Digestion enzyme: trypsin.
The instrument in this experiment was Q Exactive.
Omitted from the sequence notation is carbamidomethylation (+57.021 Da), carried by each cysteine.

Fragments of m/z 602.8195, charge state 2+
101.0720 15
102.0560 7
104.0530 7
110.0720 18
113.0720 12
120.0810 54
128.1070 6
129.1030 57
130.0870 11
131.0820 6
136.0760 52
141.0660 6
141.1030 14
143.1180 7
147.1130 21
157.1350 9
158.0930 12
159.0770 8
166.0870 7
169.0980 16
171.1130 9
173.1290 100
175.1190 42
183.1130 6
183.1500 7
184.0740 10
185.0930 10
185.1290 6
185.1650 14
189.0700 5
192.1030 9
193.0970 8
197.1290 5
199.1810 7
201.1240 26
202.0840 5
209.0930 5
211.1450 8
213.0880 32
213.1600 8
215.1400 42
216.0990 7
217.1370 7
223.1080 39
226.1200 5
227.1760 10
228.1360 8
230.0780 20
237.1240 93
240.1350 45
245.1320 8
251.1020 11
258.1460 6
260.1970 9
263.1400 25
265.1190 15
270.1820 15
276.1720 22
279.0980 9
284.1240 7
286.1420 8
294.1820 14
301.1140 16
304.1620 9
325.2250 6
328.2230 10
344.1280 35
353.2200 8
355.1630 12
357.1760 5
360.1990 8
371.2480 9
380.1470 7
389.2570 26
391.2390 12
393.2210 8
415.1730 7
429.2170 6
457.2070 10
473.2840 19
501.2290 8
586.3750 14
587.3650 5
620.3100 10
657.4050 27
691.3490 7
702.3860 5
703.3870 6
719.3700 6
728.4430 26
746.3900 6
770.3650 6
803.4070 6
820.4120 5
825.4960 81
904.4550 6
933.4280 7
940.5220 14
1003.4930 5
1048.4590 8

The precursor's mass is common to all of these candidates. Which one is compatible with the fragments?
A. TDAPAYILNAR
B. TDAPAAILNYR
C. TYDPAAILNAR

TYDPAAILNAR, labeled C. Matching b and y ions: 4 for A, 1 for B and 9 for C.

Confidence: 0.99
Assigned peaks: y1 175.1190; y3 360.1990; y4 473.2840; y6 657.4050; y7 728.4430; y8 825.4960; y9 940.5220; b2 265.1190; b3 380.1470; y1-NH3 158.0930; a2 237.1240; internal-PAA 240.1350; internal-DPA 284.1240; internal-PAAI 353.2200; internal-DPAA 355.1630; Y immonium 136.0760